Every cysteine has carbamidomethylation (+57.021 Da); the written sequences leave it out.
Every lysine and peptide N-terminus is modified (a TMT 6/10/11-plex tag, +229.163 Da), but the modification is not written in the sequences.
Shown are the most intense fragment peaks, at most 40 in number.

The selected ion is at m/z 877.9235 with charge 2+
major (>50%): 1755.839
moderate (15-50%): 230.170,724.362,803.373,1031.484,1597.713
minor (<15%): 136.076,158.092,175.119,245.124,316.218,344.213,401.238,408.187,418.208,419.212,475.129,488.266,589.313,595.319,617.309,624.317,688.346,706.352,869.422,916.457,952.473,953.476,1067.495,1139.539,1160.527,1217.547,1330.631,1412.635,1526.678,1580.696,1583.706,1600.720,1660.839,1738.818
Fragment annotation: y6 at 724.362; b6 at 803.373; cleaved tag at 230.170; b8 at 1031.484; y1 at 175.119; y5 at 595.319; b1 at 344.213; b10 at 1217.547; immonium Y at 136.076; b4 at 617.309; y8 at 952.473; y2-NH3 at 245.124; y3-NH3 at 408.187; b2 at 401.238; a4 at 589.313; b11 at 1330.631; b7 at 916.457; y1-NH3 at 158.092; a1 at 316.218; b3 at 488.266; b5 at 688.346; b9 at 1160.527; y6-H2O at 706.352; y9 at 1067.495
ID: NGSEADIDEGLYSR
Match confidence: 0.99
Modifications: only the fixed ones | Explained intensity: 50% | Bonds covered: 12 of 13 | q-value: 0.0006 | Source protein: Ubiquitin-like modifier-activating enzyme 1 (UBA1, P22314)

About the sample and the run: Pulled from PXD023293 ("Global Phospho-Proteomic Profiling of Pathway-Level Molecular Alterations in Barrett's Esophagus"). organism=Homo sapiens. Sample conditions: material: esophageal biopsy; multiplexed: Barrett's esophagus, paired adjacent normal and non-Barrett's control biopsies. The protein sample was treated with trypsin for digestion. The peptides were measured on Q Exactive HF-X. Fragment peaks have been charge-reduced to 1+ wherever their charge could be determined.